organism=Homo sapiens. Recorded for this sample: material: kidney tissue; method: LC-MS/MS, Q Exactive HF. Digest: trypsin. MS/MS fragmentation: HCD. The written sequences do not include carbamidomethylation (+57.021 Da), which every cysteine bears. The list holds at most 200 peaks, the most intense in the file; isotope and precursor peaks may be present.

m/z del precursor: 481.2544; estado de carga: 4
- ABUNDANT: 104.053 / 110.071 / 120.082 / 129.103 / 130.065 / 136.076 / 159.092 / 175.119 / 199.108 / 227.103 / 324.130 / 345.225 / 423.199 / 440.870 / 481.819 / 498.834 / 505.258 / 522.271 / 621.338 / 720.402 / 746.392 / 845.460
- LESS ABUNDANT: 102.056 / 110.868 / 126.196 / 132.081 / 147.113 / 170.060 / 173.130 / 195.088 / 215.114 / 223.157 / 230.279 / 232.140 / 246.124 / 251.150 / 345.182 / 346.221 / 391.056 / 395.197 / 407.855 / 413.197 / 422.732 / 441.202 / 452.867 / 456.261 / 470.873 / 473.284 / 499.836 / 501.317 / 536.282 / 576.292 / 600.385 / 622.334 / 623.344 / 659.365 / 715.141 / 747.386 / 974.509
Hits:
1. GHEVVVVMPEVSWQLGR [0.99]
Mods: none; Theoretical neutral mass: 1920.9880 Da; Error: +0.3 ppm; Share of listed intensity explained: 57%; Cleavages seen: 15 of 16; Order not shown by the fragments: G1-H2
Ions assigned:
imm(E) 102.056
imm(M) 104.053
imm(H) 110.071
imm(W) 159.092
y1 175.119
b2 195.088
internal PE-CO 199.108
y2-NH3 215.114
internal PE 227.103
y2 232.140
b3 324.130
y3 345.225
b4 423.199
y4-NH3 456.261
y4 473.284
b5 522.271
y9++ 536.282
b6 621.338
y5 659.365
b7 720.402
y6 746.392
y7 845.460
y8 974.509